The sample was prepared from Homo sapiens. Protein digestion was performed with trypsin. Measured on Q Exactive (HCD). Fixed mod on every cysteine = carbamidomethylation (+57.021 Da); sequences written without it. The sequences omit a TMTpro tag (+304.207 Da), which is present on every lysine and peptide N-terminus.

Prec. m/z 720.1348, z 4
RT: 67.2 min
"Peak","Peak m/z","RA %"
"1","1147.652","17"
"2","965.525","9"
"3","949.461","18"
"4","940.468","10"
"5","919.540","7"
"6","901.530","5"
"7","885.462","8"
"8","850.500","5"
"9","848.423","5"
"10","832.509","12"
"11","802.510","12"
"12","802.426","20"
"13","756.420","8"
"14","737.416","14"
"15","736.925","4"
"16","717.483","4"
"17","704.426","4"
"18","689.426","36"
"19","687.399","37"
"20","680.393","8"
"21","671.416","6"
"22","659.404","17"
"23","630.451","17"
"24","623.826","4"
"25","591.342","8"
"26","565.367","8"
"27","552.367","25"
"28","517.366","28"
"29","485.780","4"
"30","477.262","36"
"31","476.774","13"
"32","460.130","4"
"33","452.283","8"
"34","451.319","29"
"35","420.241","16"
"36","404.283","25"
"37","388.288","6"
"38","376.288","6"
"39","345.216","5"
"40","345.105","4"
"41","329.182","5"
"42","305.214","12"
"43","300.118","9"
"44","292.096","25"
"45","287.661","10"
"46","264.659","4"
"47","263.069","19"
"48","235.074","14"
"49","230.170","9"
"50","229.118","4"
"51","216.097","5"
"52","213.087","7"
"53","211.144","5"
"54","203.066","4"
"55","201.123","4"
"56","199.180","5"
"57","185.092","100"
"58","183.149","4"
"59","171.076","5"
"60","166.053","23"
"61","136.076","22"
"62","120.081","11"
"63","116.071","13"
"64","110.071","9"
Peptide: DGPLN(+0.98)M(+15.99)ILDDGGDLTNLIHTK
Confidence: probable, 95%
Calculated mass: 2876.5087 Da | Protein's organism: Homo sapiens
Assigned peaks:
687.399  b4
689.426  y3
477.262  b2
451.319  y1
552.367  y2
802.426  b5
949.461  b6
659.404  a4
420.241  b1
305.214  intact tag
802.510  y4
110.071  immonium H
885.462  b6-64
671.416  y3-18
345.216  y3^2
329.182  internal LTN
345.105  internal DDGG
736.925  y11^2